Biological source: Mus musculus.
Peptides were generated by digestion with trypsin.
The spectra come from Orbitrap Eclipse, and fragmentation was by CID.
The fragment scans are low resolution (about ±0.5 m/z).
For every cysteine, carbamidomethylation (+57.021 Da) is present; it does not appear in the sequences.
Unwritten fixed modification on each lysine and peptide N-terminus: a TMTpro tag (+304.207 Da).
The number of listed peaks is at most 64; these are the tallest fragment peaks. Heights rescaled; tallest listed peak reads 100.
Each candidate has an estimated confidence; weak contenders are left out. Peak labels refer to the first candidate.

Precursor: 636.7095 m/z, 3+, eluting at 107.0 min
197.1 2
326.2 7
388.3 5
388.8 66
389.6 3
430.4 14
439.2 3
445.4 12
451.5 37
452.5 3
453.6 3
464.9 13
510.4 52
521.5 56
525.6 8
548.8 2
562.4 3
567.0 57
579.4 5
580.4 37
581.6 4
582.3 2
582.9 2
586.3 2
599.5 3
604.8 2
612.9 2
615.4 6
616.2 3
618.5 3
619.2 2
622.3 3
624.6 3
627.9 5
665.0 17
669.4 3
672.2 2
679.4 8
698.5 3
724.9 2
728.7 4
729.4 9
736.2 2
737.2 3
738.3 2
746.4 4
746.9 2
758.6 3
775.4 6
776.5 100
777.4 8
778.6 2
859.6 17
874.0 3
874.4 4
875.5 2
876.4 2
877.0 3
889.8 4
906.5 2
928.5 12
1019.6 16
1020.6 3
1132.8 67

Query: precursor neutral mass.
1907.107 Da = 3 × (m/z − 1.00728).

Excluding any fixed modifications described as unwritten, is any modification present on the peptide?
No, nothing to report.

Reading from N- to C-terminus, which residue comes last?
Lysine, written K.

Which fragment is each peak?
y1 +K 451.5, y2 +E 580.4, y3 +V 679.4, y4 +P 776.5, y4++ 388.8, y5 +L 889.8, y5++ 445.4, y6++ +C 525.6, b4 746.4, b5 +I 859.6, b5++ 430.4, b6 +C 1019.6, b6++ 510.4, b7 +L 1132.8, b7++ 567.0, b8++ +P 615.4, b9++ +V 665.0, y2-H2O 562.4, y4-H2O 758.6, b10++ or b4-NH3 729.4, y1 M+1 452.5, y4 M+1 777.4, b6 M+1 1020.6

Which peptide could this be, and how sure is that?
INDVICLPVEK [confident, 99%]